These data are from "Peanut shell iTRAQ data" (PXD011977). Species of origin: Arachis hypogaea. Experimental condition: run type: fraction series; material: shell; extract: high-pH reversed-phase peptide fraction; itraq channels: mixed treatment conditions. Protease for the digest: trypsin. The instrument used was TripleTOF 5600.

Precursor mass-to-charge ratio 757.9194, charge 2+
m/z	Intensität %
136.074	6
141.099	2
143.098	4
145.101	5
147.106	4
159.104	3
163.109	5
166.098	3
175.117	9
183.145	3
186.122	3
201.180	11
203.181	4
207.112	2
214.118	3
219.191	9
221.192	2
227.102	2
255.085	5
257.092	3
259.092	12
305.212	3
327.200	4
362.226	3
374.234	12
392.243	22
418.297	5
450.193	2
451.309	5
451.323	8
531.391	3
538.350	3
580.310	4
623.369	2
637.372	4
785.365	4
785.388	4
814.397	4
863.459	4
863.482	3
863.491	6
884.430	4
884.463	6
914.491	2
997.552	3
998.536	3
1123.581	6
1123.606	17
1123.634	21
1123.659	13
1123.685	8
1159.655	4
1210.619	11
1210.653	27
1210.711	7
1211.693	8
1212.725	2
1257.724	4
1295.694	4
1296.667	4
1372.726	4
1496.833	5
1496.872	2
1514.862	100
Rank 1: (itraq8)-SPLVSFLYER
Confidence: secure, 99%
Formula: C64[13C]7H111N16[15N]O19
Theoretical neutral mass: 1513.8447 Da
Explained intensity: 16%
Bond coverage: 5 of 9
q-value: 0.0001
Protein's organism: Arachis hypogaea
Measured neutral mass: 1513.824 Da
Order not fixed by the main ion series: P2-V4, S5-F6, L7-Y8
What each peak is:
| m/z | ion |
|---|---|
| 136.074 | imm. Y |
| 175.117 | y1+ |
| 305.212 | whole tag |
| 392.243 | b1+ |
| 450.193 | y3-NH3+ |
| 580.310 | y4+ |
| 814.397 | y6+ |
| 1123.606 | y9+ |
| 1211.693 | b8+ |